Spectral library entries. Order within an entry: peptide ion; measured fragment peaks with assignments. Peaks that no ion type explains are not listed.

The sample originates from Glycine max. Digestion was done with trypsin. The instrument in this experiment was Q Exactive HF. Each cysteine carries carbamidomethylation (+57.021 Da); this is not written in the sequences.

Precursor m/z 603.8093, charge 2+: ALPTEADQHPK
84.081 | 19 immonium K-NH3;
86.097 | 71 immonium L/I;
110.072 | 29 immonium H;
129.102 | 19 y1-H2O;
130.086 | 5 y1-NH3;
147.113 | 15 y1;
157.134 | 100 a2;
171.113 | 51 int(PT-CO);
181.097 | 24 int(PT-H2O);
185.128 | 22 b2;
199.108 | 55 int(PT);
203.101 | 3 int(TE-CO);
226.155 | 12 y2-H2O;
231.097 | 5 int(TE);
235.118 | 6 int(HP);
244.165 | 68 y2;
310.140 | 17 int(PTE-H2O);
328.150 | 11 int(PTE);
381.226 | 16 y3;
399.189 | 4 int(PTEA);
452.187 | 11 int(ADQH);
463.223 | 10 y8 2+;
491.270 | 10 y4-H2O;
492.257 | 10 y4-NH3;
502.742 | 12 y9-H2O 2+;
509.283 | 19 y4;
511.749 | 84 y9 2+;
514.212 | 16 int(PTEAD);
624.305 | 10 y5;
695.346 | 36 y6;
824.389 | 56 y7;
925.439 | 59 y8;
1022.488 | 39 y9
Probability: 0.99

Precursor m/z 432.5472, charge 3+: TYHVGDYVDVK
110.072 | 53 immonium H;
129.102 | 51 y1-H2O;
130.086 | 44 y1-NH3;
136.076 | 100 immonium Y;
147.113 | 73 y1;
173.056 | 2 int(GD);
187.107 | 19 int(VD-CO);
209.140 | 13 int(HV-CO);
215.102 | 10 int(VD);
228.170 | 7 y2-H2O;
235.144 | 5 int(YV-CO);
237.134 | 10 int(HV);
246.181 | 74 y2;
251.102 | 6 int(DY-CO);
263.139 | 3 int(YV);
272.124 | 2 int(VGD);
273.135 | 6 int(YH-CO);
279.097 | 4 int(DY);
301.129 | 32 int(YH);
336.120 | 3 int(GDY);
344.182 | 4 y3-NH3;
361.208 | 32 y3;
378.166 | 8 int(DYV);
384.167 | 13 b3-H2O;
400.199 | 10 int(YHV);
402.177 | 33 b3;
409.182 | 21 int(HVGD);
460.275 | 17 y4;
473.249 | 2 a4;
501.245 | 7 b4;
623.339 | 6 y5;
655.286 | 6 b6-H2O;
673.294 | 22 b6;
795.387 | 7 y7;
818.340 | 4 b7-H2O;
836.351 | 7 b7
Probability: 0.99

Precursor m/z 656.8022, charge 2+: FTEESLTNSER
102.055 | 7 immonium E;
120.081 | 100 immonium F;
175.119 | 17 y1;
221.128 | 41 a2;
231.115 | 31 b2-H2O;
241.081 | 4 int(EE-H2O);
249.123 | 18 b2;
259.091 | 4 int(EE);
360.153 | 15 b3-H2O;
391.191 | 4 y3;
505.233 | 15 y4;
606.285 | 36 y5;
719.365 | 18 y6;
806.397 | 38 y7;
935.434 | 29 y8;
1046.464 | 6 y9-H2O;
1064.483 | 44 y9
Probability: 0.99

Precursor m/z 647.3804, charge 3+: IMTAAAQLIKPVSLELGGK
145.097 | 8 int(TA-CO);
147.113 | 17 y1;
155.081 | 6 int(TA-H2O);
169.133 | 100 int(PV-CO);
173.091 | 17 int(TA);
173.128 | 8 int(SL-CO);
197.128 | 8 int(PV);
200.103 | 18 int(AQ);
201.123 | 14 int(SL);
204.134 | 15 y2;
217.137 | 94 a2;
228.134 | 11 int(LGG);
233.095 | 6 int(MT);
242.150 | 13 int(QL);
244.129 | 22 y3-NH3;
245.131 | 27 b2;
261.156 | 27 y3;
271.140 | 11 int(AAQ);
313.185 | 10 int(AQL);
315.168 | 10 int(TAAA);
374.240 | 21 y4;
384.224 | 9 int(AAQL);
503.285 | 8 y5;
526.289 | 8 int(PVSLE);
639.376 | 6 int(PVSLEL);
669.339 | 6 b7-H2O;
703.408 | 12 y7;
762.464 | 6 y15 2+;
797.972 | 11 y16 2+;
848.512 | 17 y17 2+;
899.519 | 64 y9;
1027.613 | 32 y10;
1140.703 | 20 y11;
1253.775 | 11 y12
Probability: 0.99

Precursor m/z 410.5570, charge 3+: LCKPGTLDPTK
86.097 | 100 immonium L/I;
129.102 | 72 y1-H2O;
130.086 | 14 y1-NH3;
133.044 | 11 immonium C(cam);
147.113 | 29 y1;
230.151 | 3 y2-H2O;
246.127 | 3 a2;
248.161 | 10 y2;
274.121 | 4 b2;
327.202 | 4 y3-H2O;
345.213 | 35 y3;
460.240 | 7 y4;
484.240 | 21 int(PGTLD);
558.790 | 3 y10 2+;
828.447 | 26 y8
Probability: 0.99